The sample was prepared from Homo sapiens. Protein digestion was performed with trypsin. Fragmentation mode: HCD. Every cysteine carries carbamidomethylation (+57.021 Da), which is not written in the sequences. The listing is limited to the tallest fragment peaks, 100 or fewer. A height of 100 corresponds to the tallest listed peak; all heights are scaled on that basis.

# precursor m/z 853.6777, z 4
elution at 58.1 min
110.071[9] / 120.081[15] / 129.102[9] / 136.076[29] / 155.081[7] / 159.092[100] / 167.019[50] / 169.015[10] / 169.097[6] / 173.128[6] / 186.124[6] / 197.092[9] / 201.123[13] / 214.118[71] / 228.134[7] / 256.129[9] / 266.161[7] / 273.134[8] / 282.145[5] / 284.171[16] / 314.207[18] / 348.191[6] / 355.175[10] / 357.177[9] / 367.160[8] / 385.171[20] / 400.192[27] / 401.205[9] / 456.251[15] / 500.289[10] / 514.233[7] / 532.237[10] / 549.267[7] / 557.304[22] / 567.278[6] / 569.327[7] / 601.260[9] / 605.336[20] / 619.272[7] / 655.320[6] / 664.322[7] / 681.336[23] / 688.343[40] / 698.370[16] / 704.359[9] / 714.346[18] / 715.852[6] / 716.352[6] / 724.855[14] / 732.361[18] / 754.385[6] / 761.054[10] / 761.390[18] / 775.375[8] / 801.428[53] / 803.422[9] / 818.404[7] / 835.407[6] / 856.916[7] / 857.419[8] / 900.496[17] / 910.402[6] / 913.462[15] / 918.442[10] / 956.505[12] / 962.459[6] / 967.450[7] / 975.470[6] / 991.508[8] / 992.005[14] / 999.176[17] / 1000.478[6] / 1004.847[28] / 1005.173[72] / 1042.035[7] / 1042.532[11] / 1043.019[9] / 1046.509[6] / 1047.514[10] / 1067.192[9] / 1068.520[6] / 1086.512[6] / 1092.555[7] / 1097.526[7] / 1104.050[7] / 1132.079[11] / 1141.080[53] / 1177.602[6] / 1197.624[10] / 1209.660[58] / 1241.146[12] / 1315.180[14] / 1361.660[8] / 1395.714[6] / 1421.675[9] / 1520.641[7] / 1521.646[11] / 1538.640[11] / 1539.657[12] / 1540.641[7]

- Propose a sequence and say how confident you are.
  VNWPGTEFSLPTTGVLYKEDNYVIMTTAHK (99%)

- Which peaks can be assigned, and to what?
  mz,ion
284.171,y2
456.251,y4
557.304,y5
688.343,y6
801.428,y7
900.496,y8
1177.602,y10
1421.675,y12
856.916,y14++
913.462,y15++
991.508,y17++
1042.035,y18++
1092.555,y19++
1141.080,y20++
761.054,y20+++
1197.624,y21++
1241.146,y22++
1004.847,y27+++
214.118,b2
400.192,b3
655.320,b6
129.102,y1-H2O
266.161,y2-H2O
1132.079,y20-H2O++
197.092,b2-NH3
186.124,a2
155.081,internal PG
173.128,internal SL-CO
201.123,internal SL
256.129,internal PGT
348.191,internal FSL
357.177,internal PTTG
385.171,internal PGTE
532.237,internal PGTEF
569.327,internal PTTGVL
619.272,internal PGTEFS
110.071,imm H
120.081,imm F
136.076,imm Y
159.092,imm W
761.390,y20+++ 13C
857.419,y14++ 13C
992.005,y17++ 13C
1005.173,y27+++ 13C
1042.532,y18++ 13C

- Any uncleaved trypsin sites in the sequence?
  Missed sites: 1, after K18.

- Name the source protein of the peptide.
  Endoplasmic reticulum lectin 1 (ERLEC1, Q96DZ1), residues 45 to 74.